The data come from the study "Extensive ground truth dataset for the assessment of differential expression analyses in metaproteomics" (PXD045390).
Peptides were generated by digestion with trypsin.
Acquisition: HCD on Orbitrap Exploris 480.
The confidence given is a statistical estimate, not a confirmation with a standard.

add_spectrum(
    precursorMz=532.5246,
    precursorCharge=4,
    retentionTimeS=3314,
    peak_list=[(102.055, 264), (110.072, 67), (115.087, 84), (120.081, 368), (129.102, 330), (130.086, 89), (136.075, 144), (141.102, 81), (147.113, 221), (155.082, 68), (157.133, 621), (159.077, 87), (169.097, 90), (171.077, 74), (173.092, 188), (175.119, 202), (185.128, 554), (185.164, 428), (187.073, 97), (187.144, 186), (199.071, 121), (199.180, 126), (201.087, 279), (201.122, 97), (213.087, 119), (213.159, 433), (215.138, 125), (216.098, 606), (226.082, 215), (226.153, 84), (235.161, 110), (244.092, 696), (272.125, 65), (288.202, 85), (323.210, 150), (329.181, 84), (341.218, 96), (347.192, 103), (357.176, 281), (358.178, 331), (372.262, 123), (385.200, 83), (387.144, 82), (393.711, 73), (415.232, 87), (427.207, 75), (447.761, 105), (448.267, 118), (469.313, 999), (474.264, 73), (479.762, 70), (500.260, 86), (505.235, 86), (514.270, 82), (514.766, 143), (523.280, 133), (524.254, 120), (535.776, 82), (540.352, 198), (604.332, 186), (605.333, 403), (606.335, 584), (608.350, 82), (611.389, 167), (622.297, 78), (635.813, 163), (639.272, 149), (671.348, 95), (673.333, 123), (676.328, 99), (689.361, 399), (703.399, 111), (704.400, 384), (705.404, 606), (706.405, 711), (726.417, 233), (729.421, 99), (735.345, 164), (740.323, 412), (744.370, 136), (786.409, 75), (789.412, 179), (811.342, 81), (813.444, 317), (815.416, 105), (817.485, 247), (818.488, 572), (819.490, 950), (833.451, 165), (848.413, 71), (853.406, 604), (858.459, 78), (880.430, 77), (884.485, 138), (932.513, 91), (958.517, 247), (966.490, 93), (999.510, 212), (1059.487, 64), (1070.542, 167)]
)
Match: LAFDKNPAAEADASDAAPPKK
Assignment confidence: very high
Mods: none
Calculated monoisotopic mass: 2126.0644 Da
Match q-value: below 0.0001
Neutral mass: 2126.069 Da
Residues whose order the peaks leave open: L1-A2, F3-N6, A9-E10, P19-K20
Interpreted peaks: [(469.313, "y4"), (157.133, "a2"), (185.128, "b2"), (689.361, "b6"), (120.081, "imm(F)"), (129.102, "y1-H2O"), (813.444, "y8"), (102.055, "imm(E)"), (726.417, "y7"), (147.113, "y1"), (999.510, "y10"), (540.352, "y5"), (611.389, "y6"), (1070.542, "y11"), (635.813, "y13²⁺"), (323.210, "PPK internal"), (884.485, "y9"), (372.262, "y3"), (235.161, "y4²⁺"), (671.348, "y14²⁺"), (130.086, "y1-NH3"), (500.260, "y10²⁺"), (385.200, "b7-NH3²⁺"), (535.776, "y11²⁺"), (622.297, "b12²⁺"), (786.409, "b7"), (393.711, "b7²⁺"), (272.125, "AAE internal")]
Another precursor seems to contribute: VLLTDTTM(ox)R, charge 2, m/z 533.28; its peaks: y1 175.119, b2 213.159, y5 639.272, y6 740.323, y7 853.406, y8 966.490